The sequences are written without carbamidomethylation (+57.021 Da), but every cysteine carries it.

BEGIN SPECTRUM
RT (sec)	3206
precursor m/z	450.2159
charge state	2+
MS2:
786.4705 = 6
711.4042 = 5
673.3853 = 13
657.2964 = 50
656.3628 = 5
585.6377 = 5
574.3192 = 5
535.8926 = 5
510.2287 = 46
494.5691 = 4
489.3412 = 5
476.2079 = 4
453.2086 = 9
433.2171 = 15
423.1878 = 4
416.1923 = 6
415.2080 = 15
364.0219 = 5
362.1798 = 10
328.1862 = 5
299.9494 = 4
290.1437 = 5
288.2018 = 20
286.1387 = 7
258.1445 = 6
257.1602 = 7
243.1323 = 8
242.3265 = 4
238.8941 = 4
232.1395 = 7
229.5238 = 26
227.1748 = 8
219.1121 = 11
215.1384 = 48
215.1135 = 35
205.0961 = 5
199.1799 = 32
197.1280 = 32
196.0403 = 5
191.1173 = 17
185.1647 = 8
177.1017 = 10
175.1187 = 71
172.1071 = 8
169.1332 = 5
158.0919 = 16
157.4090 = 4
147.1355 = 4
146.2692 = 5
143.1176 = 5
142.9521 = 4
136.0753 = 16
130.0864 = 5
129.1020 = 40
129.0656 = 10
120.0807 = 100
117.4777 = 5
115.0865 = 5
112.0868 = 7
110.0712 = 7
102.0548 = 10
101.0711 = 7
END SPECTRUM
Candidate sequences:
#1 EIFGYDR	confident
Modified residues: none; Elemental formula: C41H58N10O13; Theoretical neutral mass: 898.4185 Da; From protein: Protein SPT2 homolog (SPTY2D1, Q68D10); Location: 621-627; Protein's organism: Homo sapiens; Residues whose order the peaks leave open: E1-I2
Peak identities:
| m/z | ion |
|---|---|
| 102.0548 | a1 |
| 112.0868 | Imm-R-NH3 |
| 120.0807 | Imm-F |
| 136.0753 | Imm-Y |
| 158.0919 | y1-NH3 |
| 175.1187 | y1 |
| 177.1017 | internal FG-CO |
| 205.0961 | internal FG |
| 215.1384 | a2 |
| 243.1323 | b2 |
| 290.1437 | y2 |
| 453.2086 | y3 |
| 510.2287 | y4 |
| 657.2964 | y5 |

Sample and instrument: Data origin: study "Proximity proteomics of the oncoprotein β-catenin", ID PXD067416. The sample was prepared from Homo sapiens. The sample: strain: HEK293T; material: cells, streptavidin pull-down of biotinylated proteins; treatment: biotin; dose: 500 µM biotin; time: 3 h biotin labelling; medium: DMEM with 10% fetal bovine serum. Digest: trypsin. Instrument = LTQ Orbitrap Velos; fragmentation = HCD.